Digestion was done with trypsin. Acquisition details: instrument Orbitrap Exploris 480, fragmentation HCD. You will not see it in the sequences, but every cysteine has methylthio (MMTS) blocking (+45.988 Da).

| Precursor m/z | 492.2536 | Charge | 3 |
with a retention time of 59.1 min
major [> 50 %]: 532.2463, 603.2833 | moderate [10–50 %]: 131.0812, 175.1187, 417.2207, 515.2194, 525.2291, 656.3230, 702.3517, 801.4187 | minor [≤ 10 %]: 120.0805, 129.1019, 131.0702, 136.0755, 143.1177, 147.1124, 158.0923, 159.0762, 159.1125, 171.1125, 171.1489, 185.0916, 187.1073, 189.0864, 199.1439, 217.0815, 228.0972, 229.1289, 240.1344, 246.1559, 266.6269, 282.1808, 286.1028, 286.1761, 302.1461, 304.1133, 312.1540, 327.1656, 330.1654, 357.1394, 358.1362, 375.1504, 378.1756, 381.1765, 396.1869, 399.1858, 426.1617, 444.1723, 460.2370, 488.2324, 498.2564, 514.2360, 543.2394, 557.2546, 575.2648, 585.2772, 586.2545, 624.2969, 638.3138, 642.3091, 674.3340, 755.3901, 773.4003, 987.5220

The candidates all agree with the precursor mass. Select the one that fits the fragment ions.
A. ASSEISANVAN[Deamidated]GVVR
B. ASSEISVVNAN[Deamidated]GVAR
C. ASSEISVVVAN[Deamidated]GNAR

Choice C (ASSEISVVVAN[Deamidated]GNAR). In terms of matched b and y ions, the counts are 7 for A, 11 for B and 16 for C.

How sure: near certain, 98%
Interpreted peaks:
131.08 a2
143.12 int VA-CO
158.09 y1-NH3
159.08 b2
159.11 int SV-CO
171.11 int VA
171.15 int VV-CO
175.12 y1
187.11 int SV
189.09 int SE-CO
199.14 int VV
217.08 int SE
228.10 b3-H2O
229.13 y2-NH3
246.16 y2
266.63 y5 2+
286.10 int SSE-H2O
286.18 int SVV
302.15 y6 2+
304.11 int SSE
312.15 int SEI-H2O
330.17 int SEI
357.14 b4-H2O
358.14 int AN[Deamidated]GN
375.15 b4
417.22 y4
460.24 a5
488.23 b5
515.22 y5-NH3
532.25 y5
557.25 b6-H2O
575.26 b6
586.25 y6-NH3
603.28 y6
656.32 b7-H2O
674.33 b7
702.35 y7
755.39 b8-H2O
773.40 b8
801.42 y8
987.52 y10